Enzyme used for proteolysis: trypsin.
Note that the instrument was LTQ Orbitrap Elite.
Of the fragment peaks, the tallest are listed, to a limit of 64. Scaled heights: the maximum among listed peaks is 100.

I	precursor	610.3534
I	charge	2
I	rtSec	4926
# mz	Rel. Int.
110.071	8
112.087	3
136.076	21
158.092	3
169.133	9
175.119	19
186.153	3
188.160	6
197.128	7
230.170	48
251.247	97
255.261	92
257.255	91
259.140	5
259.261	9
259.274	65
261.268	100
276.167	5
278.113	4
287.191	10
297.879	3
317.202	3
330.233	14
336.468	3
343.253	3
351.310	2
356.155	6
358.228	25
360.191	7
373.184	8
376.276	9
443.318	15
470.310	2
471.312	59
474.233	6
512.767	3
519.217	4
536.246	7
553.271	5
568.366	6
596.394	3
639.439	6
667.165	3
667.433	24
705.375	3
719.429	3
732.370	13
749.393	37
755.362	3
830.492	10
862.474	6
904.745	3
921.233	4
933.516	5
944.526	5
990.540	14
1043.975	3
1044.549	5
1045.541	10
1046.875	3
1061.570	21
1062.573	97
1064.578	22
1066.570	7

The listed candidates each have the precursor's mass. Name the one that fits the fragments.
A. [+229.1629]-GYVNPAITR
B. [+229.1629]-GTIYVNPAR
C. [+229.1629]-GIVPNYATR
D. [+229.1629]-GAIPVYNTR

D, that is, [+229.1629]-GAIPVYNTR.

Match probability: 0.99
What each peak is: 175.119 is y(1), 276.167 is y(2), 553.271 is y(4), 749.393 is y(6), 862.474 is y(7), 933.516 is y(8), 287.191 is b(1), 358.228 is b(2), 471.312 is b(3), 568.366 is b(4), 667.433 is b(5), 830.492 is b(6), 158.092 is y(1)-NH3, 259.140 is y(2)-NH3, 373.184 is y(3)-NH3, 536.246 is y(4)-NH3, 732.370 is y(6)-NH3, 330.233 is a(2), 443.318 is a(3), 639.439 is a(5), 360.191 is int PVY, 474.233 is int PVYN, 112.087 is imm. R-NH3, 136.076 is imm. Y, 230.170 is intact tag